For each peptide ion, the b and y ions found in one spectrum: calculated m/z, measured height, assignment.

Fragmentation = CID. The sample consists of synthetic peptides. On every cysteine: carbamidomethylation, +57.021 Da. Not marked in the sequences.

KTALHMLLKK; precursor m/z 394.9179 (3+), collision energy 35
147.113 14 y(1)
276.169 21 b(5)^2
316.712 21 y(5)^2
341.689 7 b(6)^2
385.241 7 y(6)^2
388.292 7 y(3)
414.271 7 b(4)
454.773 7 b(8)^2
477.302 18 y(8)^2
501.376 21 y(4)
518.820 50 b(9)^2
527.826 100 y(9)^2
551.330 14 b(5)
632.416 18 y(5)
908.539 11 b(8)

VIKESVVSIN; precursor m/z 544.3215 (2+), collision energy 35
213.160 12 b(2)
246.145 17 y(2)
333.177 46 y(3)
341.255 13 b(3)
378.237 2 b(7)^2
421.753 13 b(8)^2
432.245 33 y(4)
438.245 1 y(8)^2
470.297 20 b(4)
478.295 50 b(9)^2
494.787 5 y(9)^2
531.314 21 y(5)
557.329 10 b(5)
618.346 3 y(6)
656.398 39 b(6)
747.388 17 y(7)
755.466 100 b(7)
842.498 24 b(8)
875.483 48 y(8)
955.582 48 b(9)
988.567 1 y(9)

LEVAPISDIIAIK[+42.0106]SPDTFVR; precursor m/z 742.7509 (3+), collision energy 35
243.134 23 b(2)
274.187 2 y(2)
342.202 7 b(3)
367.695 6 y(6)^2
411.211 7 y(7)^2
413.239 13 b(4)
421.256 4 y(3)
496.264 7 y(8)^2
510.292 3 b(5)
522.303 4 y(4)
552.806 16 y(9)^2
588.325 12 y(10)^2
623.376 5 b(6)
637.330 5 y(5)
644.867 5 y(11)^2
701.409 6 y(12)^2
703.419 70 b(13)^2
710.408 8 b(7)
734.383 55 y(6)
795.461 2 b(15)^2
802.438 3 y(14)^2
821.415 100 y(7)
825.435 5 b(8)
903.498 3 b(17)^2
907.507 26 y(16)^2
938.519 11 b(9)
943.025 11 y(17)^2
977.033 6 b(18)^2
991.521 39 y(8)
992.559 30 y(18)^2
1026.567 15 b(19)^2
1051.603 15 b(10)
1057.081 2 y(19)^2
1104.605 9 y(9)
1122.641 24 b(11)
1175.642 5 y(10)
1235.725 22 b(12)
1405.830 6 b(13)
1492.862 2 b(14)

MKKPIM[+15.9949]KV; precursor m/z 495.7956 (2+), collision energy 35
243.149 11 b(4)^2
246.181 8 y(2)
260.143 42 b(2)
366.228 4 y(6)^2
388.238 15 b(3)
393.217 9 y(3)
430.275 35 y(7)^2
437.256 100 b(7)^2
506.301 3 y(4)
598.375 4 b(5)
603.353 84 y(5)
731.448 89 y(6)
745.410 14 b(6)
859.543 8 y(7)

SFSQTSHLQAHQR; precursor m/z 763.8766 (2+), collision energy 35
235.108 5 b(2)
303.178 21 y(2)
322.140 4 b(3)
388.172 1 b(7)^2
440.236 47 y(3)
445.241 3 y(7)^2
488.757 5 y(8)^2
508.743 2 b(9)^2
511.274 65 y(4)
539.281 11 y(9)^2
551.246 9 b(5)
603.310 10 y(10)^2
638.278 20 b(6)
639.332 100 y(5)
646.826 75 y(11)^2
676.821 6 b(12)^2
720.361 3 y(12)^2
752.416 70 y(6)
775.337 14 b(7)
888.421 62 b(8)
889.475 85 y(7)
976.507 80 y(8)
1016.480 43 b(9)
1077.555 40 y(9)
1087.517 36 b(10)
1205.613 3 y(10)
1224.576 25 b(11)
1292.645 5 y(11)
1352.634 17 b(12)

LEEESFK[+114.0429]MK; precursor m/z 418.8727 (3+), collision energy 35
147.113 6 y(1)
243.134 29 b(2)
260.649 9 y(3)^2
278.153 36 y(2)
334.183 11 y(4)^2
372.177 3 b(3)
377.699 8 y(5)^2
442.221 3 y(6)^2
489.232 14 b(7)^2
501.219 7 b(4)
506.742 25 y(7)^2
520.291 50 y(3)
554.753 4 b(8)^2
571.263 100 y(8)^2
588.251 19 b(5)
667.360 5 y(4)
735.320 5 b(6)
754.392 3 y(5)

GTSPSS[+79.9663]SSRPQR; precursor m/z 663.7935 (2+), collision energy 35
400.230 28 y(3)
430.193 3 b(5)
464.182 6 b(9)^2
492.717 16 y(8)^2
512.708 1 b(10)^2
541.243 100 y(9)^2
556.331 4 y(4)
576.738 31 b(11)^2
584.759 38 y(10)^2
597.192 25 b(6)
635.283 12 y(11)^2
643.363 13 y(5)
730.395 14 y(6)
927.357 7 b(9)
984.426 2 y(8)
1081.479 3 y(9)
1152.468 3 b(11)
1168.511 2 y(10)

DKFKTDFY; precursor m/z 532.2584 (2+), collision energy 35
182.081 24 y(1)
244.129 15 b(2)
310.674 2 b(5)^2
329.150 30 y(2)
368.187 2 b(6)^2
391.198 18 b(3)
410.697 1 y(6)^2
441.721 27 b(7)^2
474.745 95 y(7)^2
519.293 11 b(4)
545.224 4 y(4)
620.340 6 b(5)
673.319 29 y(5)
735.367 29 b(6)
820.388 100 y(6)
882.436 38 b(7)

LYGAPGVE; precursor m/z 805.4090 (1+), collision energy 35
247.129 2 y(2)
401.203 100 y(4)
405.213 2 b(4)
472.240 4 y(5)
529.262 5 y(6)
559.287 3 b(6)
658.356 49 b(7)
692.325 1 y(7)

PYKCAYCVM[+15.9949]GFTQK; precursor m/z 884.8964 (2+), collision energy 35
376.219 14 y(3)
389.218 19 b(3)
523.287 10 y(4)
549.249 19 b(4)
580.309 29 y(5)
620.286 19 b(5)
727.344 33 y(6)
754.838 100 y(12)^2
783.349 38 b(6)
811.844 10 b(13)^2
826.413 14 y(7)
836.370 29 y(13)^2
943.380 19 b(7)
986.443 48 y(8)
1042.448 33 b(8)
1149.507 52 y(9)
1189.484 19 b(9)
1220.544 38 y(10)
1380.574 67 y(11)
1393.574 19 b(11)
1494.621 5 b(12)
1508.669 5 y(12)

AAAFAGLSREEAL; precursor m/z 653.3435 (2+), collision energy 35
203.139 3 y(2)
214.119 2 b(3)
332.182 1 y(3)
361.187 5 b(4)
409.224 3 y(7)^2
423.235 3 b(9)^2
432.224 10 b(5)
461.224 5 y(4)
473.254 3 y(9)^2
487.756 6 b(10)^2
489.246 5 b(6)
546.788 6 y(10)^2
552.278 27 b(11)^2
582.306 8 y(11)^2
587.796 100 b(12)^2
602.330 13 b(7)
617.325 18 y(5)
617.825 10 y(12)^2
689.362 7 b(8)
704.357 13 y(6)
817.441 8 y(7)
845.463 11 b(9)
874.463 17 y(8)
945.500 9 y(9)
974.505 7 b(10)
1092.568 2 y(10)
1103.548 18 b(11)
1174.585 5 b(12)

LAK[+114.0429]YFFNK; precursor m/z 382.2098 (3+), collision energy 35
147.113 3 y(1)
185.128 23 b(2)
204.616 4 y(3)^2
214.137 12 b(3)^2
261.156 13 y(2)
278.150 24 y(4)^2
295.668 22 b(4)^2
359.682 8 y(5)^2
369.203 39 b(5)^2
408.224 84 y(3)
427.266 9 b(3)
442.737 4 b(6)^2
480.751 100 y(6)^2
499.758 1 b(7)^2
516.269 98 y(7)^2
555.293 36 y(4)
590.330 10 b(4)
718.356 8 y(5)
737.398 3 b(5)

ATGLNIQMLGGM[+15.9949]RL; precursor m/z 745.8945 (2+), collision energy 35
288.203 4 y(2)
343.198 7 b(4)
397.207 4 y(7)^2
457.241 11 b(5)
492.260 14 y(4)
549.281 54 y(5)
570.325 11 b(6)
574.799 4 y(10)^2
631.341 11 y(11)^2
659.852 25 y(12)^2
662.365 64 y(6)
680.347 100 b(13)^2
698.383 18 b(7)
710.376 21 y(13)^2
793.406 21 y(7)
829.424 18 b(8)
921.464 36 y(8)
942.508 21 b(9)
999.529 7 b(10)
1034.549 25 y(9)
1148.591 25 y(10)
1203.586 4 b(12)
1261.676 14 y(11)